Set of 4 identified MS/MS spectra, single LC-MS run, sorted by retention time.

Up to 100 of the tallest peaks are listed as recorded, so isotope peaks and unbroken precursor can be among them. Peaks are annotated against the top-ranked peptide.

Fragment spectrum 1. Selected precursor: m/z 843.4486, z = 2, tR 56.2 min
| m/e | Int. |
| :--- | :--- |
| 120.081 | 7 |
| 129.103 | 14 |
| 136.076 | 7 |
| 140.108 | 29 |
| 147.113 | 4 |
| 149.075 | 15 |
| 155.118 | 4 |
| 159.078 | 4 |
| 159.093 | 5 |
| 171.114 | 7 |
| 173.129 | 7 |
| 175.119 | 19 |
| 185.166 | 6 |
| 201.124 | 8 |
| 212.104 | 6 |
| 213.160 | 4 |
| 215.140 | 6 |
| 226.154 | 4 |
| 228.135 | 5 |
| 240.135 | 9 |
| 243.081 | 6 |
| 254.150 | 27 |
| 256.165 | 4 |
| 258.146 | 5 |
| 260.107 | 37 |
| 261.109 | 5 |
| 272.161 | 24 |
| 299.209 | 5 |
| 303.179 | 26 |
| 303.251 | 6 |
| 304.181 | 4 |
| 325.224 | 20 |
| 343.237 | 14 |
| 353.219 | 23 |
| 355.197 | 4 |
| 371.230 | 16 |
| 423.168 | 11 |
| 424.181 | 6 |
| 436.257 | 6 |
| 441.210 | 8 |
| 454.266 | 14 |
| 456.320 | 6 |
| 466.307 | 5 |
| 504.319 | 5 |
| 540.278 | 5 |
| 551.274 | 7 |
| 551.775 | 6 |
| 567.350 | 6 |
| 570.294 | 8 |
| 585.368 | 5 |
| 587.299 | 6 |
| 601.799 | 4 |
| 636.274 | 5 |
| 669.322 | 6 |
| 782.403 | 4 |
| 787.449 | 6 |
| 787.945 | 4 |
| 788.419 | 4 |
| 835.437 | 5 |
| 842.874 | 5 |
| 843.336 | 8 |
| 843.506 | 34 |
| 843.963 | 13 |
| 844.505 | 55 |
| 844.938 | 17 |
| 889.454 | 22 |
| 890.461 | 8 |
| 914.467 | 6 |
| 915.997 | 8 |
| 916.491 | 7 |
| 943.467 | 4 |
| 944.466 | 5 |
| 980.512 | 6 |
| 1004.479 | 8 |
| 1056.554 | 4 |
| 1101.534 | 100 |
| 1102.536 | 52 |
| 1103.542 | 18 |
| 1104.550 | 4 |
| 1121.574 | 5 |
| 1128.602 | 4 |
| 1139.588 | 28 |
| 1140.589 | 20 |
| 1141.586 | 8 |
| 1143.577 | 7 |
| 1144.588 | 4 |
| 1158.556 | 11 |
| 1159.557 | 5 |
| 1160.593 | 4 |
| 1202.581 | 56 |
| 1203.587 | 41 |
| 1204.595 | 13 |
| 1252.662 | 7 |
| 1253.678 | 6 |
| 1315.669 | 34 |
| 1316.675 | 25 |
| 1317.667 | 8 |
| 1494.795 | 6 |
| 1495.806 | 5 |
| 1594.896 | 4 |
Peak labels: 175.119: y1 +R | 303.179: y3 +GA | 788.419: y6 +WK(prop)D | 889.454: y7 +T | 1004.479: y8 +D | 1101.534: y9 +P | 551.274: y9++ | 1202.581: y10 +T | 601.799: y10++ | 1315.669: y11 +I | 171.114: b2 +LG | 272.161: b3 +T | 371.230: b4 +V | 585.368: b6 +IT | 254.150: b3-H2O | 353.219: b4-H2O | 466.307: b5-H2O | 567.350: b6-H2O | 343.237: a4 | 159.078: int. GT | 173.129: int. TV-CO | 185.166: int. VI-CO | 201.124: int. TV | 213.160: int. VI | 215.140: int. IT | 240.135: int. GTV-H2O | 258.146: int. GTV | 159.093: imm(W) | 304.181: y3 isotope | 551.775: y9++ isotope | 890.461: y7 isotope | 1102.536: y9 isotope | 1103.542: y9 2nd isotope | 1104.550: y9 3rd isotope | 1203.587: y10 isotope | 1204.595: y10 2nd isotope | 1316.675: y11 isotope | 1317.667: y11 2nd isotope
Peptide: LGTVITPDTWK(prop)DGAR
How sure: 0.90
Mods: propionylation on K11 | Error: +2.5 ppm | Cleavages seen: 10 of 14 | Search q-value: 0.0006 | Species: Homo sapiens | Order not fixed by the main ion series: L1-G2, W10-D12, G13-A14

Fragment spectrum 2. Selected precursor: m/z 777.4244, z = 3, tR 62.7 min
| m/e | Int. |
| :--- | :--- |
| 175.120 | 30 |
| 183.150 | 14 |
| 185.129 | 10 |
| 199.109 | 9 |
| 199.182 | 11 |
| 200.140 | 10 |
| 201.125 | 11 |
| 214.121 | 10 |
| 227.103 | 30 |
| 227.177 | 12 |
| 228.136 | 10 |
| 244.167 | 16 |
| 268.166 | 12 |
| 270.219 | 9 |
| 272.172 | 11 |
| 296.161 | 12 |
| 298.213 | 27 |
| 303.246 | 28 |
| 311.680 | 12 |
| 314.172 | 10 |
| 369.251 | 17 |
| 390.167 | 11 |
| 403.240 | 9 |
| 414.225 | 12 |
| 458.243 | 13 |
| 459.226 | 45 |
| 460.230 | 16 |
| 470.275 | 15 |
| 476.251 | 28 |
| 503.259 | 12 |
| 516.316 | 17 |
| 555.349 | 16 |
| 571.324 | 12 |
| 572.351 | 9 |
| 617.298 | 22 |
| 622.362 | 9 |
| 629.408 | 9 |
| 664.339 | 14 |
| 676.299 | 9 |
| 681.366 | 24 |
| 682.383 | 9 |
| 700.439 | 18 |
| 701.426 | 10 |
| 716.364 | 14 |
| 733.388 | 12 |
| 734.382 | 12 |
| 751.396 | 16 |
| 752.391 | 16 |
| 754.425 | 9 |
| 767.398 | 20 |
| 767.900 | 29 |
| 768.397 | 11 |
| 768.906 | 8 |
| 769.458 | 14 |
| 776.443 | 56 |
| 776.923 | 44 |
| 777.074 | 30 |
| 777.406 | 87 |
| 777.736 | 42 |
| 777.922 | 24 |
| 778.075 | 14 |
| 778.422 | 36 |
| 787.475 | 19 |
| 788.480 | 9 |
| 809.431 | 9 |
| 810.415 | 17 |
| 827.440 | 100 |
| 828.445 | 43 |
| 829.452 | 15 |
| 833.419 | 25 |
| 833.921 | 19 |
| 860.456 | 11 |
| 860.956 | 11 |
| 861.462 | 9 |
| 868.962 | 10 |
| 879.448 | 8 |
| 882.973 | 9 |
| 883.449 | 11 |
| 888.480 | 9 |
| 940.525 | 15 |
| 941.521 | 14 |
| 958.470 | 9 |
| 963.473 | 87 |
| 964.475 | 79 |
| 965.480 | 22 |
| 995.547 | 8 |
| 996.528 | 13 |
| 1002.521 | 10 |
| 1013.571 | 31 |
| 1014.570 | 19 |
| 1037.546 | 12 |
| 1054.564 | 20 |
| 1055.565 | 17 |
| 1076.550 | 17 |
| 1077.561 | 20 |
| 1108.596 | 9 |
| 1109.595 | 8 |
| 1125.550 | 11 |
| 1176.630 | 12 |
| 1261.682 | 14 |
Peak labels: 503.259: y5 | 617.298: y6 +N | 827.440: y8 +PI | 414.225: y8++ | 940.525: y9 +L | 1054.564: y10 +N | 1108.596: y20++ | 298.213: b2 +LK(prop) | 369.251: b3 +A | 185.129: b3++ | 516.316: b4 +F | 629.408: b5 +L | 700.439: b6 +A | 787.475: b7 +S | 1013.571: b9 +PE | 1176.630: b10 +Y | 810.415: y8-NH3 | 1037.546: y10-NH3 | 769.458: b7-H2O | 995.547: b9-H2O | 996.528: b9-NH3 | 270.219: a2 | 390.167: int. PEY | 716.364: int. PEYVNL | 788.480: b7 isotope | 828.445: y8 isotope | 829.452: y8 2nd isotope | 941.521: y9 isotope | 1014.570: b9 isotope | 1055.565: y10 isotope
Peptide: LK(prop)AFLASPEYVNLPINGNGKQ selected as M+1
How sure: 0.90
Mods: propionylation on K2 | Cleavages seen: 14 of 20 | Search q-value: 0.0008 | Species: Homo sapiens | Order not fixed by the main ion series: P8-E9, P14-I15, G17-Q21

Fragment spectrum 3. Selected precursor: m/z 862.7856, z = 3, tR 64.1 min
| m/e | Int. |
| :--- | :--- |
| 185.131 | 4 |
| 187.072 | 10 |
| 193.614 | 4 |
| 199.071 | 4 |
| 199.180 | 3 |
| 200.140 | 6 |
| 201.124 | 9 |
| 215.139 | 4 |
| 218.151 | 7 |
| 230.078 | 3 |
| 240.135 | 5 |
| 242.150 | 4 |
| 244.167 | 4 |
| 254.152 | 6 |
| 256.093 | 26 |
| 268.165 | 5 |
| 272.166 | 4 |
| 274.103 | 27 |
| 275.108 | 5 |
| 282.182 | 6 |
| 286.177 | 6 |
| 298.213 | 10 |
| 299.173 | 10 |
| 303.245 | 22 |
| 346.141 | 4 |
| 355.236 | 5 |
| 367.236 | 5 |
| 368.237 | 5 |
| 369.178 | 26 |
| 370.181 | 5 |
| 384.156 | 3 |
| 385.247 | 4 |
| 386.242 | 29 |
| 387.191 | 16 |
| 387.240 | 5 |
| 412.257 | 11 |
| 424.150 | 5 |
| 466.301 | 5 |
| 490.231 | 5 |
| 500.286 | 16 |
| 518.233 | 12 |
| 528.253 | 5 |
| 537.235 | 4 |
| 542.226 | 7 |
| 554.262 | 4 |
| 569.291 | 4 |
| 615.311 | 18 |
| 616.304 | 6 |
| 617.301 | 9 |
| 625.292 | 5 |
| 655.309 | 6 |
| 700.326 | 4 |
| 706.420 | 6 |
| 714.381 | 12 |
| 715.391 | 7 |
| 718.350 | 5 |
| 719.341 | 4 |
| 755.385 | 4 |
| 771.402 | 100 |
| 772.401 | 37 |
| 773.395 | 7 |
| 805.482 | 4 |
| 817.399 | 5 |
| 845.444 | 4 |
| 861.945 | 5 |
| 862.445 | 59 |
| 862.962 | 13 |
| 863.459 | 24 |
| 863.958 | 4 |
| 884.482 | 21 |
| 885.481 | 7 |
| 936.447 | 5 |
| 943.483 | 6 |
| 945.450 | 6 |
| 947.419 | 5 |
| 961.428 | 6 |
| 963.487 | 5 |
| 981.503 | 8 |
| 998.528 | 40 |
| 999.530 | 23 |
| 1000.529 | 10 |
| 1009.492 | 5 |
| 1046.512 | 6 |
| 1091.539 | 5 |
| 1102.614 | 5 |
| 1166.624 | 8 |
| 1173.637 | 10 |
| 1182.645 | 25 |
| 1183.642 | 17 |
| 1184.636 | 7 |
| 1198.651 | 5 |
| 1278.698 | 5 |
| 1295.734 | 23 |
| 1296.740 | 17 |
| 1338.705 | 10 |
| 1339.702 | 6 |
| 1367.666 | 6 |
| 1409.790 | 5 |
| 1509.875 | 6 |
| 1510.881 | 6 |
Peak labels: 218.151: y2 +AK | 386.242: y4 +PA | 500.286: y5 +N | 615.311: y6 +D | 714.381: y7 +V | 771.402: y8 +G | 884.482: y9 +I | 998.528: y10 +N | 1182.645: y11 +K(prop) | 1295.734: y12 +L | 1509.875: y14 +TI | 187.072: b2 +DA | 274.103: b3 +S | 387.191: b4 +L | 518.233: b5 +M | 617.301: b6 +V | 718.350: b7 +T | 947.419: b9 +ND | 200.140: y2-H2O | 201.124: y2-NH3 | 272.166: y3-NH3 | 981.503: y10-NH3 | 1278.698: y12-NH3 | 256.093: b3-H2O | 369.178: b4-H2O | 700.326: b7-H2O | 1091.539: b21-NH3++ | 215.139: int. TI | 230.078: int. ND | 240.135: int. PAA | 268.165: int. ATI-H2O | 286.177: int. ATI | 298.213: int. LK(prop) | 299.173: int. K(prop)N | 412.257: int. LK(prop)N | 275.108: b3 isotope | 370.181: b4-H2O isotope | 715.391: y7 isotope | 772.401: y8 isotope | 885.481: y9 isotope | 999.530: y10 isotope | 1000.529: y10 2nd isotope | 1183.642: y11 isotope | 1184.636: y11 2nd isotope | 1296.740: y12 isotope | 1510.881: y14 isotope
Peptide: DASLMVTNDGATILK(prop)NIGVDNPAAK selected as M+2
How sure: 0.90
Mods: propionylation on K15 | Cleavages seen: 18 of 24 | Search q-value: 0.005 | Species: Homo sapiens | Order not fixed by the main ion series: D1-A2, N8-D9, G10-A11, T12-I13, P22-A23, A24-K25

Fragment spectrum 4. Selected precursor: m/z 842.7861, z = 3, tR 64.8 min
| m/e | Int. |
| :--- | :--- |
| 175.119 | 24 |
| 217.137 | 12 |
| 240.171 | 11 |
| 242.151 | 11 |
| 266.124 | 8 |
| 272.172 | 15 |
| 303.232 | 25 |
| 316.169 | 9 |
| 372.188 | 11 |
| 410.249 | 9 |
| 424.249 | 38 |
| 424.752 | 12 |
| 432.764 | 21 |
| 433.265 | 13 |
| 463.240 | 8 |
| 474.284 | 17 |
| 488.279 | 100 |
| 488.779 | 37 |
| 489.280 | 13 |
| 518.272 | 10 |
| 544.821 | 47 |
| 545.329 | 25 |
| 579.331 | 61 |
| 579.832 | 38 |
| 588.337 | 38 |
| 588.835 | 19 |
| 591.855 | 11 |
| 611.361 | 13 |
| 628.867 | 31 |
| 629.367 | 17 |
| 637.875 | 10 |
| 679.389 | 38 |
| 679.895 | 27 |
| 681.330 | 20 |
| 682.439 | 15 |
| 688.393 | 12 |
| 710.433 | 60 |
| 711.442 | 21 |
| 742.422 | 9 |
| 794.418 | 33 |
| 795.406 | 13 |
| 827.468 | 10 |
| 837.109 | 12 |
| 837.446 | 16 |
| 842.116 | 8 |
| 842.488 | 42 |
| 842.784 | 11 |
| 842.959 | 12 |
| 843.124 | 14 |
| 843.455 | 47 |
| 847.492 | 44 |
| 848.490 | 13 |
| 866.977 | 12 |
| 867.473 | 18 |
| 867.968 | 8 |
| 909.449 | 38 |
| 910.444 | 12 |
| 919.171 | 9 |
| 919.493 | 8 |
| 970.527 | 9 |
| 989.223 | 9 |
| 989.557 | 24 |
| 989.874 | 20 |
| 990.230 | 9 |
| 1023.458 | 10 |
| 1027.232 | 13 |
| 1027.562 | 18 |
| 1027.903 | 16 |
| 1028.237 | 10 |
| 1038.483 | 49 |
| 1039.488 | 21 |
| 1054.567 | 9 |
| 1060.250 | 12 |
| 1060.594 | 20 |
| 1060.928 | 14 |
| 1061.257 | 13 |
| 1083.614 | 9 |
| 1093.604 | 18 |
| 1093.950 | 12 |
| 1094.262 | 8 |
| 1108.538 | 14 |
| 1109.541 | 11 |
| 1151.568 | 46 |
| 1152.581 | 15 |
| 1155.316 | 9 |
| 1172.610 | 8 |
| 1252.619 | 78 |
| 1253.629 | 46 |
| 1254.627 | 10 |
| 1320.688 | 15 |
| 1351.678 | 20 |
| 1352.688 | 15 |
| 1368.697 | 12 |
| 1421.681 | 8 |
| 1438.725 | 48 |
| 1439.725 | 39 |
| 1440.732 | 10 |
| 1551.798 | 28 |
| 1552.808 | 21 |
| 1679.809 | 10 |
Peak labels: 175.119: y1 +R | 518.272: y5 | 681.330: y6 +Y | 794.418: y7 +L | 909.449: y8 +D | 1038.483: y9 +E | 1151.568: y10 +L | 1252.619: y11 +T | 1351.678: y12 +V | 1438.725: y13 +S | 1551.798: y14 +L | 611.361: b5 | 710.433: b6 +V | 847.492: b7 +H | 424.249: b7++ | 488.279: b8++ +Q | 544.821: b9++ +L | 588.337: b10++ +S | 637.875: b11++ +V | 688.393: b12++ +T | 866.977: b15++ +LED | 1421.681: y13-NH3 | 579.331: b10-H2O++ | 628.867: b11-H2O++ | 679.389: b12-H2O++ | 682.439: a6 | 837.109: parent-NH3+++ | 842.784: parent+++ | 242.151: int. GK(prop) | 266.124: int. HQ | 424.752: b7++ isotope | 488.779: b8++ isotope | 489.280: b8++ 2nd isotope | 579.832: b10-H2O++ isotope | 588.835: b10++ isotope | 629.367: b11-H2O++ isotope | 679.895: b12-H2O++ isotope | 711.442: b6 isotope | 837.446: parent-NH3+++ isotope | 843.124: parent+++ isotope | 848.490: b7 isotope | 867.473: b15++ isotope | 867.968: b15++ 2nd isotope | 910.444: y8 isotope | 1039.488: y9 isotope | 1152.581: y10 isotope | 1253.629: y11 isotope | 1254.627: y11 2nd isotope | 1352.688: y12 isotope | 1439.725: y13 isotope | 1440.732: y13 2nd isotope | 1552.808: y14 isotope
Peptide: RGK(prop)NVVHQLSVTLEDLYNGATR
How sure: 0.85
Other possibilities: something else 0.15
Mods: propionylation on K3 | Error: +0.6 ppm | Cleavages seen: 14 of 21 | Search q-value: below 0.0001 | Species: Homo sapiens | Order not fixed by the main ion series: R1-V5, N18-T21

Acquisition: Sample source (organism): Homo sapiens. The study asks how pediatric glioma histone H3.3 mutations (K27M, G34R, G34V) affect histone modifications alongside aberrant DNA repair. U2OS cells expressing SNAP-tagged wild-type or mutant H3.3 were extracted, and histone bands were profiled for post-translational modifications by label-free LC-MS/MS, with solvent blanks included. Conditions of this sample: strain: U2OS; material: cells (histone gel bands from total extract). Proteolysis: trypsin. MS/MS on Q Exactive HF, fragmentation by HCD.